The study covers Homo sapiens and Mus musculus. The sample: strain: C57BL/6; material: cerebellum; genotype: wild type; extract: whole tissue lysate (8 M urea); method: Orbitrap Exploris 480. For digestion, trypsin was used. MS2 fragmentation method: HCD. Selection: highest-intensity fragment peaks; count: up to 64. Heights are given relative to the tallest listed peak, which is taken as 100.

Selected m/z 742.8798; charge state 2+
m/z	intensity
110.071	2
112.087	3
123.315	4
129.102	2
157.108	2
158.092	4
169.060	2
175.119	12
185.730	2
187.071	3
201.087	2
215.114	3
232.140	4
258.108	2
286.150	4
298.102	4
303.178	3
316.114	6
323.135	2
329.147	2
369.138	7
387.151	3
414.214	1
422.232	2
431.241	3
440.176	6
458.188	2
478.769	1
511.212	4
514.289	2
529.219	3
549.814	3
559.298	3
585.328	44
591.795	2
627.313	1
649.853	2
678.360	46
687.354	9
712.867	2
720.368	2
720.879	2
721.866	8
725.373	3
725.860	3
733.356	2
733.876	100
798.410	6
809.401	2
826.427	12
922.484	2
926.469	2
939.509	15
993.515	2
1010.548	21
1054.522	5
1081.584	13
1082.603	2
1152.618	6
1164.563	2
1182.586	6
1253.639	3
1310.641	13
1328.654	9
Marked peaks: {"175.119": "y1", "232.140": "y2", "303.178": "y3", "431.241": "y4", "559.298": "y5", "687.354": "y6", "422.232": "y7++", "478.769": "y8++", "514.289": "y9++", "549.814": "y10++", "585.328": "y11++", "649.853": "y12++", "678.360": "y13++", "187.071": "b2", "316.114": "b3", "387.151": "b4", "458.188": "b5", "529.219": "b6", "798.410": "b8", "926.469": "b9", "1054.522": "b10", "1182.586": "b11", "591.795": "b11++", "627.313": "b12++", "1310.641": "b13", "157.108": "y1-H2O", "158.092": "y1-NH3", "215.114": "y2-NH3", "286.150": "y3-NH3", "414.214": "y4-NH3", "826.427": "y7-NH3", "939.509": "y8-NH3", "1010.548": "y9-NH3", "1081.584": "y10-NH3", "1152.618": "y11-NH3", "169.060": "b2-H2O", "298.102": "b3-H2O", "369.138": "b4-H2O", "440.176": "b5-H2O", "511.212": "b6-H2O", "1164.563": "b11-H2O", "733.876": "precursor-H2O++", "201.087": "int(EA)", "258.108": "int(GEA)", "329.147": "int(GEAA)", "112.087": "imm. R-NH3"}
Leading candidate: EGEAAALRQQQAGR
Conf.: almost certain
Elemental formula: C59H101N23O22
Intensity explained: 88%
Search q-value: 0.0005